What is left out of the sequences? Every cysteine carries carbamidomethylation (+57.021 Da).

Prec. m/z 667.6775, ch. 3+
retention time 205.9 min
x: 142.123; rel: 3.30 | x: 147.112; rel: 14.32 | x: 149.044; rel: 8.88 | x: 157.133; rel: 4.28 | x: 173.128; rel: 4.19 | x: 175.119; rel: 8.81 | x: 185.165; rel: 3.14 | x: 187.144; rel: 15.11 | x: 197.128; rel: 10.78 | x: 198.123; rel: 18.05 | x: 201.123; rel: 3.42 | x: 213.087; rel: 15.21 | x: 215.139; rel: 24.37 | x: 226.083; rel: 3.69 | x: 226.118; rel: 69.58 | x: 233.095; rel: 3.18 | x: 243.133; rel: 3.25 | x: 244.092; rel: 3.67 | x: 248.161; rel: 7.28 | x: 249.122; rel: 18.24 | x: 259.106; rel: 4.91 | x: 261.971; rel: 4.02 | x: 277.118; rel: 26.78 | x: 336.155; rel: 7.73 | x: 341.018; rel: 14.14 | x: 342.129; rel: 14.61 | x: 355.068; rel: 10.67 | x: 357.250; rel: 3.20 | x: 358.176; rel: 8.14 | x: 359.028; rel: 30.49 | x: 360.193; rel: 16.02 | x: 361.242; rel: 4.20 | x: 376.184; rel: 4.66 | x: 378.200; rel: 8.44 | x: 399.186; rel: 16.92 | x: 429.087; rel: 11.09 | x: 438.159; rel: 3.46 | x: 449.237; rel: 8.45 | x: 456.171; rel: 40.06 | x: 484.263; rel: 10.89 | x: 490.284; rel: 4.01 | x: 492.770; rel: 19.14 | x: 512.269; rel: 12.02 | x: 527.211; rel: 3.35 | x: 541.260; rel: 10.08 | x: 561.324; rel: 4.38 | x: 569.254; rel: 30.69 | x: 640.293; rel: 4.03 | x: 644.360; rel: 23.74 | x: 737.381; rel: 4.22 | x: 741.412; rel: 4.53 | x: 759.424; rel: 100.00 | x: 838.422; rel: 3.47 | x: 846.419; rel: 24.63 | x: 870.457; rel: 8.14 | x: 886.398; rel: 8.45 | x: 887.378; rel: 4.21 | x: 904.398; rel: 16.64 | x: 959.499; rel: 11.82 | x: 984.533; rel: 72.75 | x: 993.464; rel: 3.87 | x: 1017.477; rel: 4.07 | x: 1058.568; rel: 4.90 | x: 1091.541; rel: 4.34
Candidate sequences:
  ITYAPDENIPQPTAEITK (0.99)
Elemental formula: C89H141N21O31
Calculated monoisotopic mass: 2000.0102 Da
Precursor mass error: +0.2 ppm
Intensity explained: 71%
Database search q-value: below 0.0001
Measured neutral mass: 2000.011 Da
Stretches of unproven order: I1-T2, P5-N8, P10-Q11, P12-T13
Peak annotations: [(147.11, "y1"), (187.14, "a2"), (197.13, "b2-H2O"), (198.12, "internal PQ-CO"), (213.09, "internal PD"), (215.14, "b2"), (226.08, "internal EN-H2O"), (226.12, "internal PQ"), (243.13, "internal EI"), (244.09, "internal EN"), (248.16, "y2"), (336.16, "internal TYA"), (342.13, "internal PDE"), (360.19, "b3-H2O"), (361.24, "y3"), (378.20, "b3"), (399.19, "internal PTAE"), (449.24, "b4"), (456.17, "internal PDEN"), (484.26, "y9-NH3(2+)"), (490.28, "y4"), (492.77, "y9(2+)"), (512.27, "internal PTAEI"), (561.32, "y5"), (569.25, "internal PDENI"), (644.36, "y6-H2O"), (741.41, "y7-H2O"), (759.42, "y7"), (870.46, "y8-NH3"), (886.40, "b8-H2O"), (887.38, "b8-NH3"), (904.40, "b8"), (984.53, "y9"), (1017.48, "b9")]

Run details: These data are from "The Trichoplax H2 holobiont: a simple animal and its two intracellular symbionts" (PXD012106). The material is from Trichoplax sp. H2. Sample details: material: whole animals. The digestion used trypsin. Instrument: Q Exactive; fragmentation: HCD.